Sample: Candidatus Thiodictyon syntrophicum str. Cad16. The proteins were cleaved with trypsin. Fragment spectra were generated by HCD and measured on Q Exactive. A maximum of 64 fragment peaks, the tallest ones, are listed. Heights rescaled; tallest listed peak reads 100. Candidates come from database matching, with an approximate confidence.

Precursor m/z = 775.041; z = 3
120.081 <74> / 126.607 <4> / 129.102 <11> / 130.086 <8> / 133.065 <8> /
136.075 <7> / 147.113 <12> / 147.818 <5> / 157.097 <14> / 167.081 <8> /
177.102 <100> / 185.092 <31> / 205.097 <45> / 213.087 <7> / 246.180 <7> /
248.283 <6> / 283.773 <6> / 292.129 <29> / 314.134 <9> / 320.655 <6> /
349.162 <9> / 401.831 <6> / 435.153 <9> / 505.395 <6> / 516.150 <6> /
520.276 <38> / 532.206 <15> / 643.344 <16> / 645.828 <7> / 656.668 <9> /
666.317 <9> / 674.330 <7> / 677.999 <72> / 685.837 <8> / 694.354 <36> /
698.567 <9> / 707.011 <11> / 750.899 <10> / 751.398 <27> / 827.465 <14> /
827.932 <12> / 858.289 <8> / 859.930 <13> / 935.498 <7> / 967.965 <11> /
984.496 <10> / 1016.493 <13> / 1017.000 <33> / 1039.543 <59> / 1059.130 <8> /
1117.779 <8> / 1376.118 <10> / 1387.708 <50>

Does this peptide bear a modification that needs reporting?
Yes, oxidation on M7.

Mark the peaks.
{"147.113": "y1 +K", "246.180": "y2 +V", "643.344": "y5 +YSF", "827.465": "y7 +LA", "1039.543": "y9 +PD", "520.276": "y9++", "645.828": "y11++ +NH", "1387.708": "y12 +P", "694.354": "y12++", "750.899": "y13++ +L", "859.930": "y15++ +M[Oxidation]A", "967.965": "y17++ +SE", "1016.493": "y18++ +P", "677.999": "y18+++", "707.011": "y19+++ +S", "205.097": "b2 +GF", "292.129": "b3 +S", "129.102": "y1-H2O", "130.086": "y1-NH3", "685.837": "y12-NH3++", "827.932": "y15-CH4SO++", "984.496": "y18-CH4SO++", "177.102": "a2", "157.097": "int(SP-CO)", "167.081": "int(SP-H2O)", "185.092": "int(SP)", "213.087": "int(PD)", "314.134": "int(PSE)", "349.162": "int(PNH)", "435.153": "int(SEM[Oxidation]A)", "532.206": "int(PSEM[Oxidation]A)", "120.081": "Imm-F", "136.075": "Imm-Y"}

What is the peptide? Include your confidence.
1. GFSPSEM[Oxidation]ALPNHPDLAYSFVK, confident